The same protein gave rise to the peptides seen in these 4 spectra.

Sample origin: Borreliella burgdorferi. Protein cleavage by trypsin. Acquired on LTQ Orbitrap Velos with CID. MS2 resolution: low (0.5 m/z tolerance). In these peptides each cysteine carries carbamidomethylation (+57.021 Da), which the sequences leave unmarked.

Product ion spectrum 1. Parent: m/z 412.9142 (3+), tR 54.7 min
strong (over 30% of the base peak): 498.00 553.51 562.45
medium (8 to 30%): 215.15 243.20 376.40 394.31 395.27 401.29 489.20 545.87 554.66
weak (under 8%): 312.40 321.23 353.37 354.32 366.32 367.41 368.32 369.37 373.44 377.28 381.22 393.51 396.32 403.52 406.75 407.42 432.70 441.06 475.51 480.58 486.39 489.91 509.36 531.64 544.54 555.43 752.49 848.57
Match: IENKEHLILK
Match probability: 99%
Explained peaks: 215.15 is a2+ | 312.40 is y5++ | 373.44 is y3+ | 376.40 is b6++ | 441.06 is y7++ | 486.39 is y4+ | 489.20 is b8++ or y8-H2O++ | 498.00 is y8++ | 545.87 is b9++ | 553.51 is y9-H2O++ | 562.45 is y9++ | 752.49 is y6+

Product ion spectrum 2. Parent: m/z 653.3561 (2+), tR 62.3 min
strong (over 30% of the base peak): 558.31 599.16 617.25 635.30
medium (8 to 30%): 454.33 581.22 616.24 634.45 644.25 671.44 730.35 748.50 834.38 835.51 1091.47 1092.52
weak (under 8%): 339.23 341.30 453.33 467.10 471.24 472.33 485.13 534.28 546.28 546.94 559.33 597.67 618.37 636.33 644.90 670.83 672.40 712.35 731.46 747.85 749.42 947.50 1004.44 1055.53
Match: TISGLYIPENAK
Match probability: 99%
Explained peaks: 341.30 is b4-H2O+ | 454.33 is b5-H2O+ | 472.33 is b5+ | 546.28 is y10++ | 558.31 is y5+ | 559.33 is y5+ iso1 | 617.25 is b6-H2O+ | 618.37 is b6-H2O+ iso1 | 635.30 is b6+ | 636.33 is b6+ iso1 | 644.25 is prec-H2O++ | 671.44 is y6+ | 672.40 is y6+ iso1 | 730.35 is b7-H2O+ | 731.46 is b7-H2O+ iso1 | 748.50 is b7+ | 749.42 is b7+ iso1 | 834.38 is y7+ | 835.51 is y7+ iso1 | 1004.44 is y9+ | 1091.47 is y10+ | 1092.52 is y10+ iso1

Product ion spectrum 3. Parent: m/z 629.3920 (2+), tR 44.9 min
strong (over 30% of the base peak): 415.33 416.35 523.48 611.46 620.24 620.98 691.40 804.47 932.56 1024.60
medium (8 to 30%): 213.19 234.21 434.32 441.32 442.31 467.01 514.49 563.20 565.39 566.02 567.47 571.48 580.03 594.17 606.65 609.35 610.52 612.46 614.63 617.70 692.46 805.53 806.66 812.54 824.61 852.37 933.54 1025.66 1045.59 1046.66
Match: VLIKIKEAESK
Match probability: 99%
Explained peaks: 213.19 is b2+ | 234.21 is y2+ | 434.32 is y4+ | 467.01 is y8++ | 514.49 is y9-H2O++ | 523.48 is y9++ | 563.20 is y5+ | 567.47 is b5+ | 580.03 is y10++ | 620.24 is prec-H2O++ | 691.40 is y6+ | 692.46 is y6+ iso1 | 804.47 is y7+ | 805.53 is y7+ iso1 | 824.61 is b7+ | 932.56 is y8+ | 933.54 is y8+ iso1 | 1024.60 is b9+ | 1025.66 is b9+ iso1 | 1045.59 is y9+ | 1046.66 is y9+ iso1

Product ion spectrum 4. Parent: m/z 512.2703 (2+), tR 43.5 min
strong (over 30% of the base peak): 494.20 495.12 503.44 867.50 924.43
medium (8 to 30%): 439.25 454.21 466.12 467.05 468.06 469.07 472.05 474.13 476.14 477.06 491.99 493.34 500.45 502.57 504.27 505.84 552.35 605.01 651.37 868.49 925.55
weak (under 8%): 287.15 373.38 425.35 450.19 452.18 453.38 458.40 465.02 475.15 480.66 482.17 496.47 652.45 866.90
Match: VGDTVLYEK
Match probability: 98%
Explained peaks: 373.38 is b4+ | 425.35 is y7-H2O++ | 439.25 is y3+ | 454.21 is b5-H2O+ | 503.44 is prec-H2O++ | 552.35 is y4+ | 651.37 is y5+ | 652.45 is y5+ iso1 | 867.50 is y7+ | 868.49 is y7+ iso1 | 924.43 is y8+ | 925.55 is y8+ iso1

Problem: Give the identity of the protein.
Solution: Co-chaperonin GroES (groES, O51683).

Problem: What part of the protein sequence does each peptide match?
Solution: VLIKIKEAESK (11-21), TISGLYIPENAK (22-33), VGDTVLYEK (55-63), IENKEHLILK (71-80).

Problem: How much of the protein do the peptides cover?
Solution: 47% (42 of 90 residues).